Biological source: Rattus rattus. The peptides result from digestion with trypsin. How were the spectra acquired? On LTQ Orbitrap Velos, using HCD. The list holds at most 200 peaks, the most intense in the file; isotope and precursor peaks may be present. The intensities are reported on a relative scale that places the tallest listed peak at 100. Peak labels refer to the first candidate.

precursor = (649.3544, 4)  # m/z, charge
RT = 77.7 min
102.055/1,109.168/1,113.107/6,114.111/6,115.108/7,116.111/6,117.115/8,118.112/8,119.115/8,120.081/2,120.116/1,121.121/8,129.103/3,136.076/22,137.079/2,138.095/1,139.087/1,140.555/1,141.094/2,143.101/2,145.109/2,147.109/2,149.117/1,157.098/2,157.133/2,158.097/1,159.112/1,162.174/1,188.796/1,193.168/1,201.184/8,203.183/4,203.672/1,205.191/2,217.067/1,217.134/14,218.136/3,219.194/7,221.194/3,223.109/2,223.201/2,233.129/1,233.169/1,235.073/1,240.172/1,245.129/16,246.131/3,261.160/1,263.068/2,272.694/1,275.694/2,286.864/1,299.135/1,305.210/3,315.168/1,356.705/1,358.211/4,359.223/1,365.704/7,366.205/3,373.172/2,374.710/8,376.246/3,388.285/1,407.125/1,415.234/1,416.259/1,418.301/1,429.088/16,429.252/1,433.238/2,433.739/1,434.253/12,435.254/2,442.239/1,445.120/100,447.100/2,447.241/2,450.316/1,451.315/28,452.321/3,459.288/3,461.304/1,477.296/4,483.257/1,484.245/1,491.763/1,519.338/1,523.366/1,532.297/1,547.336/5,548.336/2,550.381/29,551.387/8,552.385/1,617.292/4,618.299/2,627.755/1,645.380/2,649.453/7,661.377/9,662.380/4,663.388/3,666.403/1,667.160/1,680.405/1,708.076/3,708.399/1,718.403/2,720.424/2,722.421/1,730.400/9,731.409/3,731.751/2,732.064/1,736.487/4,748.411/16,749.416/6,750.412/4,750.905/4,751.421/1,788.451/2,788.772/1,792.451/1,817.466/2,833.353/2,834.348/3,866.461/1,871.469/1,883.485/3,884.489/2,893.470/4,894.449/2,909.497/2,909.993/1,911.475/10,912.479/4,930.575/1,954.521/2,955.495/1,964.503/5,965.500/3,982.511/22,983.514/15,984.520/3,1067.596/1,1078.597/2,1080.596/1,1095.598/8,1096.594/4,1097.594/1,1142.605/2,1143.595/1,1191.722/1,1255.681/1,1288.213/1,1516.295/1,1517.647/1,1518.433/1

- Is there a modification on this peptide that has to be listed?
  Yes. On the peptide: an iTRAQ 8-plex tag on the N-terminus, oxidation on M14 and an iTRAQ 8-plex tag on K18.

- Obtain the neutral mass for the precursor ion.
  2593.388 Da. Working: subtract the proton mass 1.00728 from the m/z, then multiply by 4.

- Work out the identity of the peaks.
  [(451.315, "y(1)"), (550.381, "y(2)"), (275.694, "y(2) 2+"), (736.487, "y(4)"), (1142.605, "y(8)"), (1255.681, "y(9)"), (434.253, "b(1)"), (547.336, "b(2)"), (661.377, "b(3)"), (748.411, "b(4)"), (911.475, "b(5)"), (982.511, "b(6)"), (1095.598, "b(7)"), (1078.597, "y(8)-CH4SO"), (730.400, "b(4)-H2O"), (893.470, "b(5)-H2O"), (894.449, "b(5)-NH3"), (964.503, "b(6)-H2O"), (519.338, "a(2)"), (720.424, "a(4)"), (883.485, "a(5)"), (954.521, "a(6)"), (1067.596, "a(7)"), (315.168, "LNS internal"), (358.211, "IPF internal"), (373.172, "LGSD internal"), (407.125, "GSDM[+15.9949] internal"), (415.234, "PFLG internal"), (429.252, "AIPF internal"), (617.292, "PFLGSD internal"), (102.055, "immonium E"), (136.076, "immonium Y"), (305.210, "tag ion"), (113.107, "reporter"), (114.111, "reporter"), (115.108, "reporter"), (116.111, "reporter"), (117.115, "reporter"), (118.112, "reporter"), (119.115, "reporter"), (120.116, "reporter"), (121.121, "reporter"), (137.079, "immonium Y isotope"), (435.254, "b(1) isotope"), (452.321, "y(1) isotope"), (548.336, "b(2) isotope"), (551.387, "y(2) isotope"), (552.385, "y(2) 2nd isotope"), (618.299, "PFLGSD internal isotope"), (662.380, "b(3) isotope"), (731.409, "b(4)-H2O isotope"), (749.416, "b(4) isotope"), (750.412, "b(4) 2nd isotope"), (751.421, "b(4) 3rd isotope"), (884.489, "a(5) isotope"), (912.479, "b(5) isotope"), (965.500, "b(6)-H2O isotope"), (983.514, "b(6) isotope"), (984.520, "b(6) 2nd isotope"), (1096.594, "b(7) isotope"), (1097.594, "b(7) 2nd isotope"), (1143.595, "y(8) isotope")]

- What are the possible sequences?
  1. [+304.2054]-ELNSYAIPFLGSDM[+15.9949]SVVK[+304.2054], probability 99%

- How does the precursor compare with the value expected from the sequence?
  Calculated m/z: 649.3554; error: -1.5 ppm.

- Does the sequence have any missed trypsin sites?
  The peptide contains none.

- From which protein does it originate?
  Saccharopine dehydrogenase-like oxidoreductase (Sccpdh, Q6AY30, Rattus norvegicus), residues 240 to 257.

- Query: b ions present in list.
  b1, b2, b3, b4, b5, b6 and b7.